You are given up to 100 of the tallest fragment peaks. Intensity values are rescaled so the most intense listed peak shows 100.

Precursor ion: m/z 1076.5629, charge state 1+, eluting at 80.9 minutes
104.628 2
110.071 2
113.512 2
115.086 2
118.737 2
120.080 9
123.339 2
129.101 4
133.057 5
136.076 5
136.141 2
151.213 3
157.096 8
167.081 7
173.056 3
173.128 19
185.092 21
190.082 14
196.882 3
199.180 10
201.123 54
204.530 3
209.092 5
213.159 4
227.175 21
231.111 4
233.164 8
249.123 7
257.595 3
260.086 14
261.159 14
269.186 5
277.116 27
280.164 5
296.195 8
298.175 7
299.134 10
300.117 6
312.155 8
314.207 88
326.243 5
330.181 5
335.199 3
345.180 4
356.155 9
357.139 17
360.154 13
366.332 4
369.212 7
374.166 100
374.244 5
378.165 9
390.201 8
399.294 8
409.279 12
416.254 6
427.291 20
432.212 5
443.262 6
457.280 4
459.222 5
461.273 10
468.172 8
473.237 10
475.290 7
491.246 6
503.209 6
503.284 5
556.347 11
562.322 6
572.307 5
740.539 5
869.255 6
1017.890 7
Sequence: TVLLFEPSNG
Confidence: 0.99
Molecular formula: C49H77N11O16
Error: +0.6 ppm
Backbone bonds with an ion: 7 of 9
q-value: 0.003
Taxon: Homo sapiens
Order not shown by the fragments: T1-V2, N9-G10
Annotated peaks:
- 190.082: y2
- 277.116: y3
- 374.166: y4
- 503.209: y5
- 201.123: b2
- 314.207: b3
- 427.291: b4
- 356.155: y4-H2O
- 556.347: b5-H2O
- 173.128: a2
- 399.294: a4
- 157.096: int(PS-CO)
- 167.081: int(PS-H2O)
- 185.092: int(PS)
- 199.180: int(LL-CO)
- 213.159: int(VL)
- 227.175: int(LL)
- 233.164: int(LF-CO)
- 261.159: int(LF)
- 299.134: int(PSN)
- 326.243: int(VLL)
- 374.244: int(LLF)
- 390.201: int(LFE)
- 503.284: int(LLFE)
- 120.080: immonium F

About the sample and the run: This sample is of Homo sapiens origin. No enzymatic digestion preceded the measurement of these peptides. Instrument used: Orbitrap Fusion Lumos.